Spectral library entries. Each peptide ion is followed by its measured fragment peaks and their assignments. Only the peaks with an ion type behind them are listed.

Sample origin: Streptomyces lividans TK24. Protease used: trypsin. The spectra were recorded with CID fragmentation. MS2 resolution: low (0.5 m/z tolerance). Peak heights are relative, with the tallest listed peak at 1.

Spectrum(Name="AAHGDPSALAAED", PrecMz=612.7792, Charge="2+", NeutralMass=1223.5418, Mz=np.array([891.45,820.43,962.57,546.45,892.46,963.71,821.62,707.31,334.29,405.41,263.24,482.07,452.50,773.35,518.33,406.47,387.29,708.37,519.30,589.54,636.55,577.45,1091.76]), rel=np.array([1.00,0.83,0.77,0.47,0.44,0.34,0.34,0.32,0.31,0.28,0.28,0.25,0.22,0.19,0.18,0.05,0.05,0.05,0.05,0.05,0.04,0.04,0.03]), ion=["b10","b9","b11","b12(2+)","b10 13C","b11 13C","b9 13C","b8","y3","y4","y2","b11(2+)","b5","y8","y5","y4 13C","y4-H2O","b8 13C","y5 13C","y6","b7","y12(2+)","b12"])
ID confidence: near certain

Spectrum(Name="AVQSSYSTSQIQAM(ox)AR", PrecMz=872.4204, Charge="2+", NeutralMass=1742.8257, Mz=np.array([592.39,920.53,1108.61,705.45,1021.61,833.48,1271.79,593.53,1272.87,921.50,706.51,1152.54,1280.65,1039.66,824.53,1281.79,1091.59,1351.81,555.00,723.54]), rel=np.array([1.00,0.77,0.74,0.58,0.55,0.55,0.32,0.25,0.24,0.24,0.20,0.18,0.18,0.14,0.14,0.14,0.12,0.12,0.11,0.09]), ion=["y5","y8","y10","y6","y9","y7","y11","y5 13C","y11 13C","y8 13C","y6 13C","b11","b12","b10","b8","b12 13C","y10-NH3","b13","y10(2+)","b7 or y13(2+)"])
ID confidence: near certain

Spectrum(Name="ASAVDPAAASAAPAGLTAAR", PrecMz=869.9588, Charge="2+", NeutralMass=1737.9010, Mz=np.array([756.62,827.38,985.55,1056.72,683.21,1295.67,983.54,898.71,823.51,1127.75,791.08,754.44,444.43,912.55,984.59,755.60,684.35,659.31,736.52,584.39,665.53]), rel=np.array([1.00,0.92,0.60,0.49,0.49,0.46,0.35,0.31,0.24,0.23,0.23,0.22,0.19,0.19,0.16,0.13,0.10,0.10,0.09,0.08,0.08]), ion=["y8","y9","y11","y12","b8","y15","b12","y10","b10-H2O","y13","y18(2+)","b9","b5","b11","b12 13C","b9 13C","b8 13C","y7","b9-H2O","a7","b8-H2O"])
ID confidence: near certain